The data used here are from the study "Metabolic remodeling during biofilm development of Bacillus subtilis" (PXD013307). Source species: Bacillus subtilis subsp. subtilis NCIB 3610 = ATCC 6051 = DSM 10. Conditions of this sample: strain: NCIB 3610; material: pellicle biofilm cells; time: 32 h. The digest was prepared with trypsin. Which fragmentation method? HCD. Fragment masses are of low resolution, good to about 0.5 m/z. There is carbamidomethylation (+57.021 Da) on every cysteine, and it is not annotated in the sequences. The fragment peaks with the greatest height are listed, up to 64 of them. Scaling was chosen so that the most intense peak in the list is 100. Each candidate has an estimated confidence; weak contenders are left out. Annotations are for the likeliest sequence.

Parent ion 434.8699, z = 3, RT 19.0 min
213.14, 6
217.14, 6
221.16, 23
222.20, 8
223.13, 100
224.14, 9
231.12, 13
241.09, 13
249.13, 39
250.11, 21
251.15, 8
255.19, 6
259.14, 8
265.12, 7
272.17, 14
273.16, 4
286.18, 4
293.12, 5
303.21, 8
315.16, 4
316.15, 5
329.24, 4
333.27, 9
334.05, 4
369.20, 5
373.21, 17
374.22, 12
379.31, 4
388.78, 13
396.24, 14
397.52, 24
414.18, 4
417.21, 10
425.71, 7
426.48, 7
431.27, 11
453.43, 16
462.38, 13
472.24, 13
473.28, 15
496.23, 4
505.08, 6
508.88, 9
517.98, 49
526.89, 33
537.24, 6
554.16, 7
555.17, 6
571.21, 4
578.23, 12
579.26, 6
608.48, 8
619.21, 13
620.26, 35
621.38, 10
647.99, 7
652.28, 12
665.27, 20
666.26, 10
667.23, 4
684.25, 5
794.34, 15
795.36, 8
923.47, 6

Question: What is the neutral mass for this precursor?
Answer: M = (m/z − 1.00728) × 3 = 1301.588 Da.

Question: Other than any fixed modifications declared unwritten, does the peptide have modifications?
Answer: The answer is no.

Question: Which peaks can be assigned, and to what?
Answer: y2 303.21; y3 431.27; y4 578.23; y5 665.27; y5 2+ 333.27; y6 794.34; y6 2+ 397.52; y7 923.47; y7 2+ 462.38; y8 2+ 526.89; y9 2+ 608.48; y2-NH3 286.18; y3-NH3 414.18; y6-H2O 2+ 388.78; a2 223.13; y4 M+1 579.26; y5 M+1 666.26; y6 M+1 795.36

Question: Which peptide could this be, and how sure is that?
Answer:
- SYEEESFQRK (confidence 99%)

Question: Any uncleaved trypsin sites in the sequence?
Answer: The count is 1, after R9.

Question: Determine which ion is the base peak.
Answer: The peak at m/z 223.13 is a2: the first 2 residues (SY), charge 1+, minus CO.

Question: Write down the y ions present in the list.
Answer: y2, y3, y4, y5, y6, y7, y8 and y9.

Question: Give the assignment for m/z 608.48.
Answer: The peak at m/z 608.48 is the ion y9 2+, which here means the last 9 residues (YEEESFQRK), charge 2+.